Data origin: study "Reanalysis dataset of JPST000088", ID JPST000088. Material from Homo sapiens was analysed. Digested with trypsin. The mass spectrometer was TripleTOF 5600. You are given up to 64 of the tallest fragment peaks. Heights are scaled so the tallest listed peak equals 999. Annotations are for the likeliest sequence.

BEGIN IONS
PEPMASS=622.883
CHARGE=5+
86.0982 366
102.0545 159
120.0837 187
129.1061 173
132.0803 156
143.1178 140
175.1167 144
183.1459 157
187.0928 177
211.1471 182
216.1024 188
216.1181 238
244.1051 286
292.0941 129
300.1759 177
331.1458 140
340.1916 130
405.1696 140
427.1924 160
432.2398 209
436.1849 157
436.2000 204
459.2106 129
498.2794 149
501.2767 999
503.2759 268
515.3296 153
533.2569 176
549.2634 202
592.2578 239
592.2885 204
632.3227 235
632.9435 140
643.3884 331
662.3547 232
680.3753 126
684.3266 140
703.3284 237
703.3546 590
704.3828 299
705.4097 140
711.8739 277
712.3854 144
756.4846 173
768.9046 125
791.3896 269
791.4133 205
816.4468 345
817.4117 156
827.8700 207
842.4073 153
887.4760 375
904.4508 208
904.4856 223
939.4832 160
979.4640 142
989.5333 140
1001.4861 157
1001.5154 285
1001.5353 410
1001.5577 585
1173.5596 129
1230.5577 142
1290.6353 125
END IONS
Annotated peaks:
175.1167,y1 +R
592.2578,y4 +WAC[+57.0215]
842.4073,y6 +LH
1173.5596,y9 +FSP
684.3266,y11++ +HG
827.8700,y14++ +GDD
632.9435,y16+++ +NQ
300.1759,b2 +LW
86.0982,immonium L/I
102.0545,immonium E
120.0837,immonium F
Proposed sequence: LWLDNTENDLNQGDDHGFSPLHWAC[+57.0215]R (confidence 90%)
Monoisotopic mass: 3109.3737 Da; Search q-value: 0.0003; Residues the ladder does not order: L1-W2, L3-L10, N11-Q12, G13-D15, H16-G17, F18-P20, L21-H22, W23-C25